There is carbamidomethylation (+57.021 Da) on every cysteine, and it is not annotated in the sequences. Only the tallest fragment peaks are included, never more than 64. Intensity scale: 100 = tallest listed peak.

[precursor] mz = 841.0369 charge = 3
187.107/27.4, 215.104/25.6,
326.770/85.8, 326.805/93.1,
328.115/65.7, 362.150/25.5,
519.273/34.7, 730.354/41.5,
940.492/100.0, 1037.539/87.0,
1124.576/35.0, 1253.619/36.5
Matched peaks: y6 at 730.354; y8 at 940.492; y9 at 1037.539; y9(2+) at 519.273; y10 at 1124.576; y11 at 1253.619; int DV-28 at 187.107; int DV at 215.104; int PDD at 328.115
ID: EEMSSMPDDVFESPPLSASYFR
Assignment confidence: toss-up
Measured neutral mass: 2520.089 Da

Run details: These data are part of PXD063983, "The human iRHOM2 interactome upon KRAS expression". Sample from Homo sapiens. Conditions of this sample: material: cells (anti-HA immunoprecipitate); genotype: HA-iRhom2 wild type; treatment: GFP control; medium: DMEM high glucose with 10% FBS; extract: anti-HA pull-down, on-bead tryptic digest. Protease: trypsin. Spectra were recorded on Q Exactive using HCD fragmentation.